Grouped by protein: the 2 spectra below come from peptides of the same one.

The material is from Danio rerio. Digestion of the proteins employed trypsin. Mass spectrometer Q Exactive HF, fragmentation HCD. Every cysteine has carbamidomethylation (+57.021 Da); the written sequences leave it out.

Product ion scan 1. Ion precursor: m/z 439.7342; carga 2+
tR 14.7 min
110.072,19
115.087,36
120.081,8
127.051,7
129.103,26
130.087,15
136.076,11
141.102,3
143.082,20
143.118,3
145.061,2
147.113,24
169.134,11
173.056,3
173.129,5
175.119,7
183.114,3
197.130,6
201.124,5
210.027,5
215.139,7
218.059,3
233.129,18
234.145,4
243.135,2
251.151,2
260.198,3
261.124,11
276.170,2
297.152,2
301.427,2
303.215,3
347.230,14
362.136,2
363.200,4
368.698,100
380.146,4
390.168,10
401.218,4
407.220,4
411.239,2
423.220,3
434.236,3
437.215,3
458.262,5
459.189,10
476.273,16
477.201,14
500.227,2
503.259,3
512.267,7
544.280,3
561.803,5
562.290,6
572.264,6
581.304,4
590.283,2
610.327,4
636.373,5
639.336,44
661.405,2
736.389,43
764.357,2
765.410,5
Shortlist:
1. AAPYESIK, almost certain
Explained peaks:
* 115.087 = a2
* 129.103 = y1-18
* 130.087 = y1-17
* 136.076 = imm. Y
* 143.082 = b2
* 147.113 = y1
* 173.129 = int. SI-28
* 183.114 = int. SI-18
* 201.124 = int. SI
* 233.129 = int. PY-28
* 260.198 = y2
* 261.124 = int. PY
* 347.230 = y3
* 362.136 = int. YES-18
* 368.698 = y6^2
* 380.146 = int. YES
* 390.168 = int. PYE
* 458.262 = y4-18
* 476.273 = y4
* 477.201 = int. PYES
* 590.283 = int. PYESI
* 639.336 = y5
* 736.389 = y6

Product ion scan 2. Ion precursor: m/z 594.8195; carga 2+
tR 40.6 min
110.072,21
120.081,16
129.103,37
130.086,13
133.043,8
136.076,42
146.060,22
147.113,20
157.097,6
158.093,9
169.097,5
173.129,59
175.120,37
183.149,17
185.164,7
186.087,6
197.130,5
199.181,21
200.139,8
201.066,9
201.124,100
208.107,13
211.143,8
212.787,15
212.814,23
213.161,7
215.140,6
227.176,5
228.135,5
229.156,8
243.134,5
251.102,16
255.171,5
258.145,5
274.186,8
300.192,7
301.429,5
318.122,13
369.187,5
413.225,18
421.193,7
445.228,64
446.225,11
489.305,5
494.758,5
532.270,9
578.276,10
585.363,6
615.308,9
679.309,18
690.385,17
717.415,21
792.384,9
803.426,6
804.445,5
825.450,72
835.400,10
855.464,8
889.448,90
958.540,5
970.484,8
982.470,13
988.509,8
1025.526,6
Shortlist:
1. SLVPLM[+15.9949]EEVR, almost certain
Explained peaks:
* 158.093 = y1-17
* 173.129 = a2
* 175.120 = y1
* 183.149 = int. PL-28
* 185.164 = int. LV-28
* 197.130 = int. VP
* 201.124 = b2
* 211.143 = int. PL
* 213.161 = int. LV
* 274.186 = y2
* 300.192 = b3
* 413.225 = y7-64^2
* 445.228 = y7^2
* 494.758 = y8^2
* 532.270 = y4
* 615.308 = y5-64
* 679.309 = y5
* 792.384 = y6
* 825.450 = y7-64
* 889.448 = y7
* 970.484 = y8-18
* 988.509 = y8

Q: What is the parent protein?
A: Agmatinase, mitochondrial (agmat, Q08C97).

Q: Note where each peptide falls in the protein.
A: AAPYESIK (127-134), SLVPLMEEVR (268-277).

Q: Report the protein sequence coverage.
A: A total of 18 of 366 residues (5%).